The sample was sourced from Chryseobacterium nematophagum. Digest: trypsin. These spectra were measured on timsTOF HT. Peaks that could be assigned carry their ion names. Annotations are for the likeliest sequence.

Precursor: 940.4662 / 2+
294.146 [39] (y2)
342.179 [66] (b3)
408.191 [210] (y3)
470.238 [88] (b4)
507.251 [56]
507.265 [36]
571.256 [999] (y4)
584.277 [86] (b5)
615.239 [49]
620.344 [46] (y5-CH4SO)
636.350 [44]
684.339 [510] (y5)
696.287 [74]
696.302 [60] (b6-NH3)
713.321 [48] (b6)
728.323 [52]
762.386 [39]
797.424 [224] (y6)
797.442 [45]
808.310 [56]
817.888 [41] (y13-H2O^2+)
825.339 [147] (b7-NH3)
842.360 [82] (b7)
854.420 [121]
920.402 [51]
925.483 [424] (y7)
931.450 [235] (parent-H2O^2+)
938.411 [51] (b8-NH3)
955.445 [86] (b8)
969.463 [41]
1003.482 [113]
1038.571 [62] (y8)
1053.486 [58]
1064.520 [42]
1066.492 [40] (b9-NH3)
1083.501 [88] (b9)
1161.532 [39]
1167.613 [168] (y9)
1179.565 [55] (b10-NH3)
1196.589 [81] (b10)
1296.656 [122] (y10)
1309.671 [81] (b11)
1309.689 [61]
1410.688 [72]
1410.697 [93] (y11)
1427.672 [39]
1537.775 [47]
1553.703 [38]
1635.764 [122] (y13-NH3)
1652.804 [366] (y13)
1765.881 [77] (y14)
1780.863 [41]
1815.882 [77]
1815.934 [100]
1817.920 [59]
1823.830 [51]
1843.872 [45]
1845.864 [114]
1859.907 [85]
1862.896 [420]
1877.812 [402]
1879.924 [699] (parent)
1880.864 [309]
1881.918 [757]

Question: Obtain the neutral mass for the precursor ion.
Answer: 1878.918 Da, from (m/z − 1.00728) × 2.

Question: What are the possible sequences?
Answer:
* NLNQNEEIQLIYNM(ox)K [near certain]

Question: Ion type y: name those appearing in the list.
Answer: y2, y3, y4, y5, y6, y7, y8, y9, y10, y11, y13 and y14.

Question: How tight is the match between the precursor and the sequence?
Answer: The deviation from the calculated m/z of 940.4646 is +1.7 ppm.

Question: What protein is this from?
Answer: Peptidase M12A domain-containing protein (D1631_10495, A0A3M7THF3), residues 335 to 349; the same sequence is also encoded elsewhere (other genes: 1).

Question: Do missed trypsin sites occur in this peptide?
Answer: None present.